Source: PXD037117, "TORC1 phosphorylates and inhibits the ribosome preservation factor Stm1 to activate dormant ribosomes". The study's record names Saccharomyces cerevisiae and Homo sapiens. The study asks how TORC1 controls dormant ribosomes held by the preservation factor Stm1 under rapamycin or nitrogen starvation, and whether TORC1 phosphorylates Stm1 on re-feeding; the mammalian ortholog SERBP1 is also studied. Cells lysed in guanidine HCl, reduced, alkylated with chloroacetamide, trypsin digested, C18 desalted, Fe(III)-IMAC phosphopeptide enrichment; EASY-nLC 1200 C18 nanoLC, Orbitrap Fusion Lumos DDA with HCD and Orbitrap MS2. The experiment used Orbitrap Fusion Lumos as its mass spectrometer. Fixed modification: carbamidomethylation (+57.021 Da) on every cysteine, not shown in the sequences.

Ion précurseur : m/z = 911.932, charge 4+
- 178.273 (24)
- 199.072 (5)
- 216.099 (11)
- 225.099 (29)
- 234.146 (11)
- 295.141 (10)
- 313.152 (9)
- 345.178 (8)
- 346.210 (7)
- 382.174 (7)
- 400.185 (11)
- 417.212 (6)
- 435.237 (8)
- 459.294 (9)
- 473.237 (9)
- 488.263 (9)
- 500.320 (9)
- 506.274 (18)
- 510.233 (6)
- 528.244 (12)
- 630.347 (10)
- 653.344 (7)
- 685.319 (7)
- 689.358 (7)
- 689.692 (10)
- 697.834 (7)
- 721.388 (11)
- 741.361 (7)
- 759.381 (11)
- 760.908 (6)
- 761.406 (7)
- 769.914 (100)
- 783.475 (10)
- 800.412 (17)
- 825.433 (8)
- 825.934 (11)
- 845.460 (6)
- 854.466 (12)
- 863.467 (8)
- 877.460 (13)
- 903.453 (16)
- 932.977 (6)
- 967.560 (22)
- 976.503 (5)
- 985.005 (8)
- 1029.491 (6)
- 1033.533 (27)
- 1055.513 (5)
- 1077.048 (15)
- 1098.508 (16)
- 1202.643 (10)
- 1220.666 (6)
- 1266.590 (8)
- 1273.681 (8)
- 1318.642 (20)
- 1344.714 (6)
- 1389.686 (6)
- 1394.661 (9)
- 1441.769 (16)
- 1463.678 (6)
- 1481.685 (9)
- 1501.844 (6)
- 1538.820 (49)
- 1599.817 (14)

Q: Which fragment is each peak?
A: y2 = 234.146, y6 = 630.347, y11 = 1202.643, y12 = 1273.681, y13 = 1344.714, y14 = 1441.769, y14++ = 721.388, y15 = 1538.820, y15++ = 769.914, y17++ = 877.460, y19++ = 985.005, y20++ = 1033.533, y20+++ = 689.358, y21++ = 1077.048, b3 = 345.178, b4 = 473.237, b6 = 685.319, b10 = 1029.491, y9-NH3++ = 506.274, y15-H2O++ = 760.908, y15-NH3++ = 761.406, y16-NH3++ = 825.433, y18-NH3++ = 932.977, b11-H3PO4 = 1098.508, b13-H3PO4 = 1266.590, b14-H3PO4 = 1394.661, b14-H3PO4++ = 697.834, b15-H3PO4 = 1481.685, internal-QS = 216.099, internal-QSP-H2O = 295.141, internal-QSP = 313.152, internal-QSPS = 400.185, internal-PSQSQ = 528.244, y20+++ iso1 = 689.692, y16-NH3++ iso1 = 825.934

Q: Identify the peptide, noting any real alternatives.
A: TKDQPDGSSLS(ph)PAQSPSQSQPPAASSLREPGLESK
Probability: 90%